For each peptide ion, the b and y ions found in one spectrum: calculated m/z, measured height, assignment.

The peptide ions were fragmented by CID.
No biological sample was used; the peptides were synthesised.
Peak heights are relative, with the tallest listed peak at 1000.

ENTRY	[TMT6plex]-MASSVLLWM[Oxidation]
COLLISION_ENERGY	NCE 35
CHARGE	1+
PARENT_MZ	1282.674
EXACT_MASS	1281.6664
| No. | Peak m/z | Intensity | Annotation |
| --- | --- | --- | --- |
| 1 | 432.248 | 20 | b2 |
| 2 | 519.280 | 40 | b3 |
| 3 | 578.301 | 20 | y4 |
| 4 | 606.312 | 110 | b4 |
| 5 | 677.369 | 50 | y5 |
| 6 | 705.380 | 290 | b5 |
| 7 | 818.464 | 600 | b6 |
| 8 | 931.548 | 1000 | b7 |
| 9 | 1117.628 | 730 | b8 |

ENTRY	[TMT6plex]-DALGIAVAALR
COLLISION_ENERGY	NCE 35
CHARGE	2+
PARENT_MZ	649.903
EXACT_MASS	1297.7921
| No. | Peak m/z | Intensity | Annotation |
| --- | --- | --- | --- |
| 1 | 288.203 | 47 | y2 |
| 2 | 300.695 | 47 | y6 2+ |
| 3 | 345.197 | 447 | b1 |
| 4 | 357.237 | 35 | y7 2+ |
| 5 | 359.240 | 71 | y3 |
| 6 | 385.748 | 247 | y8 2+ |
| 7 | 416.234 | 294 | b2 |
| 8 | 430.277 | 82 | y4 |
| 9 | 442.290 | 35 | y9 2+ |
| 10 | 477.808 | 35 | y10 2+ |
| 11 | 529.346 | 353 | y5 |
| 12 | 586.340 | 400 | b4 |
| 13 | 600.383 | 329 | y6 |
| 14 | 699.424 | 259 | b5 |
| 15 | 713.467 | 129 | y7 |
| 16 | 770.488 | 1000 | y8 |
| 17 | 869.529 | 259 | b7 |
| 18 | 883.572 | 294 | y9 |
| 19 | 940.567 | 247 | b8 |
| 20 | 954.609 | 459 | y10 |
| 21 | 1011.604 | 318 | b9 |
| 22 | 1124.688 | 153 | b10 |

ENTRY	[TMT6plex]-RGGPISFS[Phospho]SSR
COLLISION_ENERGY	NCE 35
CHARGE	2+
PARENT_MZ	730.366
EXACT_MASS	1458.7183
| No. | Peak m/z | Intensity | Annotation |
| --- | --- | --- | --- |
| 1 | 262.151 | 80 | y2 |
| 2 | 332.129 | 20 | y5 2+ |
| 3 | 349.183 | 290 | y3 |
| 4 | 355.729 | 40 | b5 2+ |
| 5 | 386.271 | 510 | b1 |
| 6 | 399.245 | 40 | b6 2+ |
| 7 | 432.187 | 60 | y7 2+ |
| 8 | 443.293 | 130 | b2 |
| 9 | 472.779 | 110 | b7 2+ |
| 10 | 480.713 | 20 | y8 2+ |
| 11 | 500.314 | 170 | b3 |
| 12 | 516.181 | 160 | y4 |
| 13 | 537.734 | 30 | y10 2+ |
| 14 | 556.279 | 70 | b8 2+ |
| 15 | 597.367 | 130 | b4 |
| 16 | 643.311 | 250 | b10 2+ |
| 17 | 663.250 | 1000 | y5 |
| 18 | 710.451 | 920 | b5 |
| 19 | 750.282 | 270 | y6 |
| 20 | 797.483 | 240 | b6 |
| 21 | 863.366 | 40 | y7 |
| 22 | 944.552 | 250 | b7 |
| 23 | 960.419 | 210 | y8 |
| 24 | 1017.440 | 230 | y9 |
| 25 | 1074.462 | 300 | y10 |
| 26 | 1111.550 | 30 | b8 |
| 27 | 1198.582 | 20 | b9 |
| 28 | 1285.614 | 100 | b10 |

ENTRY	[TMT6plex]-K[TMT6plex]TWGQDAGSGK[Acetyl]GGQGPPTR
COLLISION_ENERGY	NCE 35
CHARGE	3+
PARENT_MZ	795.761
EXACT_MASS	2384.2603
| No. | Peak m/z | Intensity | Annotation |
| --- | --- | --- | --- |
| 1 | 294.218 | 20 | b1 2+ |
| 2 | 344.742 | 50 | b2 2+ |
| 3 | 373.219 | 20 | y3 |
| 4 | 437.781 | 50 | b3 2+ |
| 5 | 466.292 | 80 | b4 2+ |
| 6 | 470.272 | 150 | y4 |
| 7 | 527.294 | 190 | y5 |
| 8 | 530.321 | 210 | b5 2+ |
| 9 | 542.281 | 10 | y11 2+ |
| 10 | 587.428 | 1000 | b1 |
| 11 | 606.310 | 10 | y13 2+ |
| 12 | 623.353 | 280 | b7 2+ |
| 13 | 651.864 | 100 | b8 2+ |
| 14 | 655.352 | 50 | y6 |
| 15 | 688.476 | 50 | b2 |
| 16 | 695.380 | 180 | b9 2+ |
| 17 | 712.374 | 110 | y7 |
| 18 | 723.891 | 60 | b10 2+ |
| 19 | 756.363 | 10 | y16 2+ |
| 20 | 769.395 | 360 | y8 |
| 21 | 808.943 | 90 | b11 2+ |
| 22 | 837.454 | 50 | b12 2+ |
| 23 | 865.965 | 120 | b13 2+ |
| 24 | 874.555 | 120 | b3 |
| 25 | 929.994 | 300 | b14 2+ |
| 26 | 931.577 | 190 | b4 |
| 27 | 939.501 | 80 | y9 |
| 28 | 958.505 | 250 | b15 2+ |
| 29 | 996.522 | 190 | y10 |
| 30 | 1007.031 | 30 | b16 2+ |
| 31 | 1059.635 | 40 | b5 |
| 32 | 1083.554 | 100 | y11 |
| 33 | 1106.082 | 70 | b18 2+ |
| 34 | 1140.576 | 200 | y12 |
| 35 | 1174.662 | 90 | b6 |
| 36 | 1211.613 | 420 | y13 |
| 37 | 1245.699 | 40 | b7 |
| 38 | 1302.721 | 20 | b8 |
| 39 | 1326.640 | 50 | y14 |
| 40 | 1389.753 | 10 | b9 |
| 41 | 1446.774 | 20 | b10 |
| 42 | 1511.720 | 30 | y16 |

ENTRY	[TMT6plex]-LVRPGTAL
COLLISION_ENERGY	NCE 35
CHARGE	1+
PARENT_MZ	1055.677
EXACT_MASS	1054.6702
| No. | Peak m/z | Intensity | Annotation |
| --- | --- | --- | --- |
| 1 | 343.254 | 290 | b1 |
| 2 | 442.323 | 460 | b2 |
| 3 | 458.261 | 100 | y5 |
| 4 | 598.424 | 1000 | b3 |
| 5 | 614.362 | 100 | y6 |
| 6 | 695.477 | 20 | b4 |
| 7 | 713.430 | 150 | y7 |
| 8 | 752.498 | 50 | b5 |
| 9 | 853.546 | 150 | b6 |
| 10 | 924.583 | 560 | b7 |

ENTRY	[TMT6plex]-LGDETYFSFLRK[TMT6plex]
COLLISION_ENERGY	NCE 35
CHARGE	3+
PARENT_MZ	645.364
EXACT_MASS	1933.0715
| No. | Peak m/z | Intensity | Annotation |
| --- | --- | --- | --- |
| 1 | 343.254 | 91 | b1 |
| 2 | 376.276 | 273 | y1 |
| 3 | 396.768 | 18 | y4 2+ |
| 4 | 400.276 | 55 | b2 |
| 5 | 440.284 | 36 | y5 2+ |
| 6 | 513.819 | 109 | y6 2+ |
| 7 | 515.303 | 1000 | b3 |
| 8 | 532.377 | 18 | y2 |
| 9 | 595.350 | 73 | y7 2+ |
| 10 | 710.395 | 818 | y9 2+ |
| 11 | 745.393 | 236 | b5 |
| 12 | 767.909 | 73 | y10 2+ |
| 13 | 779.909 | 236 | b11 2+ |
| 14 | 792.529 | 18 | y4 |
| 15 | 796.420 | 782 | y11 2+ |
| 16 | 879.561 | 164 | y5 |
| 17 | 908.456 | 309 | b6 |
| 18 | 1026.630 | 55 | y6 |
| 19 | 1055.525 | 73 | b7 |
| 20 | 1142.557 | 73 | b8 |
| 21 | 1189.693 | 18 | y7 |
| 22 | 1289.625 | 18 | b9 |
| 23 | 1290.741 | 36 | y8 |
| 24 | 1402.709 | 18 | b10 |

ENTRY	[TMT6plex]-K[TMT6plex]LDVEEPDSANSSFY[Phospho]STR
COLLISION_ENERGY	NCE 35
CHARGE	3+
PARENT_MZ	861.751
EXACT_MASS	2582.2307
| No. | Peak m/z | Intensity | Annotation |
| --- | --- | --- | --- |
| 1 | 294.218 | 30 | b1 2+ |
| 2 | 350.760 | 20 | b2 2+ |
| 3 | 363.199 | 30 | y3 |
| 4 | 408.273 | 1000 | b3 2+ |
| 5 | 457.807 | 100 | b4 2+ |
| 6 | 464.184 | 10 | y7 2+ |
| 7 | 522.329 | 500 | b5 2+ |
| 8 | 586.850 | 930 | b6 2+ |
| 9 | 587.428 | 180 | b1 |
| 10 | 606.228 | 70 | y4 |
| 11 | 635.376 | 90 | b7 2+ |
| 12 | 657.754 | 40 | y11 2+ |
| 13 | 692.890 | 800 | b8 2+ |
| 14 | 700.512 | 20 | b2 |
| 15 | 706.280 | 180 | y12 2+ |
| 16 | 736.406 | 150 | b9 2+ |
| 17 | 753.297 | 100 | y5 |
| 18 | 770.801 | 10 | y13 2+ |
| 19 | 771.924 | 140 | b10 2+ |
| 20 | 815.539 | 120 | b3 |
| 21 | 828.946 | 730 | b11 2+ |
| 22 | 835.323 | 370 | y14 2+ |
| 23 | 840.329 | 210 | y6 |
| 24 | 872.462 | 50 | b12 2+ |
| 25 | 914.608 | 60 | b4 |
| 26 | 915.978 | 40 | b13 2+ |
| 27 | 927.361 | 220 | y7 |
| 28 | 989.512 | 30 | b14 2+ |
| 29 | 1041.404 | 210 | y8 |
| 30 | 1043.650 | 150 | b5 |
| 31 | 1111.027 | 50 | b15 2+ |
| 32 | 1112.441 | 100 | y9 |
| 33 | 1154.543 | 20 | b16 2+ |
| 34 | 1172.693 | 400 | b6 |
| 35 | 1199.473 | 410 | y10 |
| 36 | 1205.067 | 50 | b17 2+ |
| 37 | 1314.500 | 70 | y11 |
| 38 | 1384.772 | 20 | b8 |
| 39 | 1411.553 | 310 | y12 |
| 40 | 1768.706 | 110 | y15 |

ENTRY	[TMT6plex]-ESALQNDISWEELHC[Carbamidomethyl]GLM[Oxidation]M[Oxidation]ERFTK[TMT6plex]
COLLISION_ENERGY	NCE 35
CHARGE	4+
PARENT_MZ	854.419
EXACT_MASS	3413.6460
| No. | Peak m/z | Intensity | Annotation |
| --- | --- | --- | --- |
| 1 | 359.213 | 71 | b1 |
| 2 | 376.276 | 143 | y1 |
| 3 | 455.271 | 71 | y5 2+ |
| 4 | 517.282 | 143 | b3 |
| 5 | 557.605 | 143 | y11 3+ |
| 6 | 602.307 | 71 | y7 2+ |
| 7 | 624.392 | 71 | y3 |
| 8 | 630.366 | 214 | b4 |
| 9 | 687.360 | 286 | y9 2+ |
| 10 | 758.425 | 214 | b5 |
| 11 | 767.375 | 357 | y10 2+ |
| 12 | 772.366 | 357 | y16 3+ |
| 13 | 780.493 | 143 | y4 |
| 14 | 810.060 | 571 | y17 3+ |
| 15 | 835.904 | 1000 | y11 2+ |
| 16 | 872.468 | 143 | b6 |
| 17 | 886.417 | 71 | y19 3+ |
| 18 | 892.446 | 286 | y12 2+ |
| 19 | 909.536 | 71 | y5 |
| 20 | 931.094 | 71 | b21 3+ |
| 21 | 941.463 | 214 | b14 2+ |
| 22 | 956.968 | 286 | y13 2+ |
| 23 | 987.494 | 500 | b7 |
| 24 | 990.477 | 143 | y22 3+ |
| 25 | 1019.487 | 143 | y23 3+ |
| 26 | 1021.489 | 286 | y14 2+ |
| 27 | 1056.571 | 214 | y6 |
| 28 | 1100.578 | 357 | b8 |
| 29 | 1106.531 | 143 | b17 2+ |
| 30 | 1114.529 | 71 | y15 2+ |
| 31 | 1158.045 | 357 | y16 2+ |
| 32 | 1187.611 | 286 | b9 |
| 33 | 1203.606 | 357 | y7 |
| 34 | 1318.087 | 71 | b20 2+ |
| 35 | 1744.859 | 71 | b13 |

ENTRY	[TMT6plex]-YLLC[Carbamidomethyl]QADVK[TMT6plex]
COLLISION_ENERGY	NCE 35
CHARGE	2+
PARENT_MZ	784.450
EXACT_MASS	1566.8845
| No. | Peak m/z | Intensity | Annotation |
| --- | --- | --- | --- |
| 1 | 376.276 | 250 | y1 |
| 2 | 393.234 | 310 | b1 |
| 3 | 475.344 | 1000 | y2 |
| 4 | 506.318 | 360 | b2 |
| 5 | 590.371 | 160 | y3 |
| 6 | 619.402 | 340 | b3 |
| 7 | 661.408 | 170 | y4 |
| 8 | 789.467 | 20 | y5 |
| 9 | 907.491 | 160 | b5 |
| 10 | 949.497 | 350 | y6 |
| 11 | 978.528 | 120 | b6 |
| 12 | 1062.582 | 300 | y7 |
| 13 | 1093.555 | 920 | b7 |
| 14 | 1175.666 | 230 | y8 |
| 15 | 1192.623 | 150 | b8 |

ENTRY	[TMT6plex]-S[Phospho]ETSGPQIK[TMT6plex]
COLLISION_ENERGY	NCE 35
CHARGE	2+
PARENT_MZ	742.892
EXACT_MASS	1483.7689
| No. | Peak m/z | Intensity | Annotation |
| --- | --- | --- | --- |
| 1 | 376.276 | 850 | y1 |
| 2 | 397.169 | 180 | b1 |
| 3 | 429.766 | 40 | y6 2+ |
| 4 | 489.360 | 310 | y2 |
| 5 | 526.211 | 100 | b2 |
| 6 | 544.811 | 30 | y8 2+ |
| 7 | 617.418 | 50 | y3 |
| 8 | 627.259 | 60 | b3 |
| 9 | 714.291 | 610 | b4 |
| 10 | 771.493 | 1000 | y5 |
| 11 | 858.525 | 520 | y6 |
| 12 | 959.572 | 520 | y7 |
| 13 | 996.424 | 140 | b7 |
| 14 | 1088.615 | 340 | y8 |
| 15 | 1109.508 | 470 | b8 |

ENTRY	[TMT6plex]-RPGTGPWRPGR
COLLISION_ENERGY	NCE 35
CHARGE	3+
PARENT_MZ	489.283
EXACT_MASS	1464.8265
| No. | Peak m/z | Intensity | Annotation |
| --- | --- | --- | --- |
| 1 | 175.119 | 182 | y1 |
| 2 | 329.193 | 273 | y3 |
| 3 | 349.711 | 182 | b5 2+ |
| 4 | 386.271 | 273 | b1 |
| 5 | 398.237 | 91 | b6 2+ |
| 6 | 463.751 | 455 | y8 2+ |
| 7 | 540.789 | 909 | y10 2+ |
| 8 | 569.328 | 455 | b8 2+ |
| 9 | 646.365 | 1000 | b10 2+ |
| 10 | 671.374 | 182 | y5 |